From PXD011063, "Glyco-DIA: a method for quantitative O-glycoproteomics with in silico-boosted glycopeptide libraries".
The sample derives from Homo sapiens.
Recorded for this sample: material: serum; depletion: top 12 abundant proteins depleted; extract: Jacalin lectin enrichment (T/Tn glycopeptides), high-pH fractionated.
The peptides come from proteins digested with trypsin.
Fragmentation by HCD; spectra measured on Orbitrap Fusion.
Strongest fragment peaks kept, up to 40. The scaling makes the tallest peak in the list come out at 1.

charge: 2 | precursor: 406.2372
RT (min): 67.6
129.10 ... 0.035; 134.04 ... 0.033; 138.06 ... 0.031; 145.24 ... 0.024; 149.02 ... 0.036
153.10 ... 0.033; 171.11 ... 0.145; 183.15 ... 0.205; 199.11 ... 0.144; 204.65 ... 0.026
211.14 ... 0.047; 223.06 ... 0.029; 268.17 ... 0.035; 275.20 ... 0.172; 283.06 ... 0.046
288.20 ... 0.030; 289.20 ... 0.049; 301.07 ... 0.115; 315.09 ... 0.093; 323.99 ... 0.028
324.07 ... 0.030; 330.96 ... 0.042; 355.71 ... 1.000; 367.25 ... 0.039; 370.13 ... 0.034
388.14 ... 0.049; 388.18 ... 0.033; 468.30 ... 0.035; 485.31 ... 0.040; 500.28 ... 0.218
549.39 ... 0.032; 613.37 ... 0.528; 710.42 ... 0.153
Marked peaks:
134.04  y1
500.28  y4
613.37  y5
710.42  y6
355.71  y6^2
199.11  b2
468.30  b4
171.11  a2
183.15  int(PL-CO)
211.14  int(PL)
367.25  int(PLR)
First choice: TPLRPLD
Certainty: 99%
PTMs: none
Formula: C36H62N10O11
Precursor error: -0.1 ppm
Bonds covered: 5 of 6
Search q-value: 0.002
Source protein: Eukaryotic translation initiation factor 4 gamma 1 (EIF4G1, Q04637)
Location: 647-653
Order taken from the database: P5-L6